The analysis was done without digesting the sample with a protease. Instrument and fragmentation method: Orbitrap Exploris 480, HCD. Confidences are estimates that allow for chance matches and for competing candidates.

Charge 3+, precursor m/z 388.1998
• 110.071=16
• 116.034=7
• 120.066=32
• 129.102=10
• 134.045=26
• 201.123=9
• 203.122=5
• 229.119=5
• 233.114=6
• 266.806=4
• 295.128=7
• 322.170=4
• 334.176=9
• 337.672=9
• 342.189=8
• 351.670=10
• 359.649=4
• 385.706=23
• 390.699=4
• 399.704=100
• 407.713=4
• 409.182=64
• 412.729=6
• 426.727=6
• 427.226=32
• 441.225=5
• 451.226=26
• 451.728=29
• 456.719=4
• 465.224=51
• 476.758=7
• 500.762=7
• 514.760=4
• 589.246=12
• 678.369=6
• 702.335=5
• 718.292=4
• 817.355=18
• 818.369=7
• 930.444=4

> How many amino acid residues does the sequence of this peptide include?
10 residues.

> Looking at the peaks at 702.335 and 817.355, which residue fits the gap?
The interval measures 115.020 and matches aspartate (D), residue mass 115.027.

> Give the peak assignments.
110.07: imm. H
120.07: y1
201.12: a2
229.12: b2
351.67: b6^2+
390.70: y7-17^2+
409.18: b7^2+
456.72: b8-18^2+
702.34: b6
817.36: b7
930.44: b8

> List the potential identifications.
VEHQAHDILT
Certainty: confident, 99%

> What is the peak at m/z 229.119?
m/z 229.119 is assigned as b2, that is, the first 2 residues (VE), charge 1+.

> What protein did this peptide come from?
26S proteasome non-ATPase regulatory subunit 13 (PSMD13, Q9UNM6, Homo sapiens), residues 367 to 376.

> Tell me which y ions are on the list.
y1.

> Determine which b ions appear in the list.
b2, b6, b7 and b8.